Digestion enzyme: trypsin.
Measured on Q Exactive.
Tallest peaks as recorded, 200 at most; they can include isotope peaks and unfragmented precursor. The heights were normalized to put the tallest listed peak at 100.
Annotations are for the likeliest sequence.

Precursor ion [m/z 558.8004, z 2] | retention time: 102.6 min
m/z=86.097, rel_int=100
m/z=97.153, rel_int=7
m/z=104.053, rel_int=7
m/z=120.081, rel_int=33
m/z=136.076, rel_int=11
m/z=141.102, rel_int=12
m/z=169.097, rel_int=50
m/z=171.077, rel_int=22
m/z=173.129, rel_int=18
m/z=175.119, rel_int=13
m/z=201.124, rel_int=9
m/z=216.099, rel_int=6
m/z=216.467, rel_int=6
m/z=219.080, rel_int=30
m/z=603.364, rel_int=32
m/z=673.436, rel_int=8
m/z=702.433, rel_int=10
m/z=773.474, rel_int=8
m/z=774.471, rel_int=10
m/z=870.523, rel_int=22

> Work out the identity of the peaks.
175.119 (y1+ +R) | 603.364 (y5+) | 702.433 (y6+ +V) | 773.474 (y7+ +A) | 870.523 (y8+ +P) | 219.080 (a2+) | 141.102 (internal PA-CO) | 169.097 (internal PA) | 86.097 (imm L/I) | 104.053 (imm M)

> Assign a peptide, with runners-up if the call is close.
1) DMPAVLAMIR | almost certain

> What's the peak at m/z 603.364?
At m/z 603.364: y5+, corresponding to the last 5 residues (LAMIR), charge 1+.

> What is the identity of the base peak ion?
The signal at m/z 86.097 corresponds to imm L/I, namely the immonium ion of leucine or isoleucine.

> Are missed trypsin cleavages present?
No missed cleavages.